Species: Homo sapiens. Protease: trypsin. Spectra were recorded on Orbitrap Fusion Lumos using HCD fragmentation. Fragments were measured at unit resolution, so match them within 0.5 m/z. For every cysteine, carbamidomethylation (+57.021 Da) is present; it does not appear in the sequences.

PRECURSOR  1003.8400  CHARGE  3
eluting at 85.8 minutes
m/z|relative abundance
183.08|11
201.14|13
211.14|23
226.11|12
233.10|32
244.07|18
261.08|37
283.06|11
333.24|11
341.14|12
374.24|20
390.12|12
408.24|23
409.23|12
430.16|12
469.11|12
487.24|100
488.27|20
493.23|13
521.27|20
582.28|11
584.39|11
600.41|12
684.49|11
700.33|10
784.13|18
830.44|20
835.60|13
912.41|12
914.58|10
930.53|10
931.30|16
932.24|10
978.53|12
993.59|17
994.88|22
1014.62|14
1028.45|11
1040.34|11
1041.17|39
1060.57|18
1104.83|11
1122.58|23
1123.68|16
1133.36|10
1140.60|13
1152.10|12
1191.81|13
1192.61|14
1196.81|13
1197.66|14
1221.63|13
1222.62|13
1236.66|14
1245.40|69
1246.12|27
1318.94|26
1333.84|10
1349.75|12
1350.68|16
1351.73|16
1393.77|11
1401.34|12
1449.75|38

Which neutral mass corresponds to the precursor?
First m/z − 1.00728, then × 3: 3008.498 Da.

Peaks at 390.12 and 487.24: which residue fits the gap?
Here the gap is 97.12, a match for proline (P) with its residue mass of 97.05.

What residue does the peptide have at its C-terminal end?
K = lysine.

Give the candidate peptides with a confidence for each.
IPYFPANQEMLQKVEVEYETLPGWK (99%)

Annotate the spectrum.
487.24 y4
1245.40 y21²⁺
1449.75 y12
261.08 b4²⁺
1318.94 y22²⁺
211.14 b2
1122.58 y9
830.44 y7
521.27 b4
374.24 b3
488.27 y4 13C
1060.57 b9
993.59 y8
1351.73 y11 13C
1123.68 y9 13C
1350.68 y11
1221.63 y10
1196.81 y20²⁺ or b20-H2O²⁺
390.12 y3
600.41 y5
1152.10 y19-H2O²⁺
183.08 a2
333.24 y2
1040.34 y17²⁺

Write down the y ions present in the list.
y2, y3, y4, y5, y7, y8, y9, y10, y11, y12, y17, y21 and y22.

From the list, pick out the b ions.
b2, b3, b4 and b9.

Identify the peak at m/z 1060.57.
m/z 1060.57: b9, the first 9 residues (IPYFPANQE), charge 1+.